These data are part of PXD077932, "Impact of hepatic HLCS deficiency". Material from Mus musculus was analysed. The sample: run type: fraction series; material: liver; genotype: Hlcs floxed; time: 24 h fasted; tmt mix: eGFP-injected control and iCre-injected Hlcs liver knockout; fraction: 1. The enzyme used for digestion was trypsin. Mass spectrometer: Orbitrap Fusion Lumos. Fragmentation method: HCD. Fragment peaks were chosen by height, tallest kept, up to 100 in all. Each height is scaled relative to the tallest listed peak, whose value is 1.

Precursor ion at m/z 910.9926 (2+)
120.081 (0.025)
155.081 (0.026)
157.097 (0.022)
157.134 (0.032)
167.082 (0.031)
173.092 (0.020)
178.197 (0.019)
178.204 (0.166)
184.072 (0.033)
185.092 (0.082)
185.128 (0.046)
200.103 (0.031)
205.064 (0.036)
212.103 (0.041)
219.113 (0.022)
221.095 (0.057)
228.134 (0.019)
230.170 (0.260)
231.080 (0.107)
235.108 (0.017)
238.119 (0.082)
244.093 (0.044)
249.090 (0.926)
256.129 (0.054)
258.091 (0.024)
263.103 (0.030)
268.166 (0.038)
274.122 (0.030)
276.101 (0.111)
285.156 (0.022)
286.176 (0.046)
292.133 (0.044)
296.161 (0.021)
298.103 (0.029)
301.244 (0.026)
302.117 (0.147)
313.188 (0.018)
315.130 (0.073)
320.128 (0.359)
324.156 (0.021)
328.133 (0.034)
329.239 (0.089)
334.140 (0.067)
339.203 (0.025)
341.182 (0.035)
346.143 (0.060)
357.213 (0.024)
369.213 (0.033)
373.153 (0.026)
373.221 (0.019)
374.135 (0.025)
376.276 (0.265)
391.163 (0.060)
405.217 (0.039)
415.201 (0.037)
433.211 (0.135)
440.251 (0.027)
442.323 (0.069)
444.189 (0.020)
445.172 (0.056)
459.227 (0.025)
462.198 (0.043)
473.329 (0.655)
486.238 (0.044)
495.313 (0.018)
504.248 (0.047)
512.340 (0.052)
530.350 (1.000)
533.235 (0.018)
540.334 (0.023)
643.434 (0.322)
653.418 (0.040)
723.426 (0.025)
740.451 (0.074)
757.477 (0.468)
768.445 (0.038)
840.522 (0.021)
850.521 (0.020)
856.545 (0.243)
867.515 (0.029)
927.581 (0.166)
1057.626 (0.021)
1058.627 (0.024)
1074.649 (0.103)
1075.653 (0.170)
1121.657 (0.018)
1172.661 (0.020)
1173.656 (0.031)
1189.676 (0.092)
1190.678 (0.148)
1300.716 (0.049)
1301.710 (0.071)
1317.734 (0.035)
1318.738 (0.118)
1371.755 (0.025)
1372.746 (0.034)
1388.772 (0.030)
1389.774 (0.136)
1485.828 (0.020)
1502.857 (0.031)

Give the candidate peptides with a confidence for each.
M(+15.99)TALAQDFAVNLGPK(+229.16) [0.99]

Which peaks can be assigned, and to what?
- 120.081: Imm-F
- 155.081: internal GP
- 157.134: internal AL-CO
- 173.092: internal TA
- 185.092: b2-CH4SO
- 185.128: internal AL
- 200.103: internal AQ
- 219.113: internal FA
- 221.095: a2
- 228.134: internal NL
- 230.170: intact tag
- 231.080: b2-H2O
- 235.108: internal DF-CO
- 244.093: internal QD
- 249.090: b2
- 256.129: b3-CH4SO
- 263.103: internal DF
- 268.166: internal LGP
- 285.156: internal AVN
- 286.176: internal TAL
- 292.133: a3
- 302.117: b3-H2O
- 313.188: internal LAQ
- 315.130: internal AQD
- 320.128: b3
- 334.140: internal DFA
- 357.213: internal TALA
- 369.213: b4-CH4SO
- 376.276: y1
- 391.163: internal QDF
- 405.217: a4
- 415.201: b4-H2O
- 433.211: b4
- 440.251: b5-CH4SO
- 462.198: internal AQDF
- 473.329: y2
- 486.238: b5-H2O
- 504.248: b5
- 512.340: y3-H2O
- 530.350: y3
- 643.434: y4
- 740.451: y5-NH3
- 757.477: y5
- 856.545: y6
- 927.581: y7
- 1057.626: y8-NH3
- 1058.627: y8-NH3 isotope
- 1074.649: y8
- 1172.661: y9-NH3
- 1189.676: y9
- 1300.716: y10-NH3
- 1301.710: y10-NH3 isotope
- 1317.734: y10
- 1371.755: y11-NH3
- 1372.746: y11-NH3 isotope
- 1388.772: y11

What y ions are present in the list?
y1, y2, y3, y4, y5, y6, y7, y8, y9, y10 and y11.

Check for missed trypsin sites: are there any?
No, none.

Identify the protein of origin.
Carnitine O-palmitoyltransferase 1, liver isoform (Cpt1a, P97742), residues 202 to 216.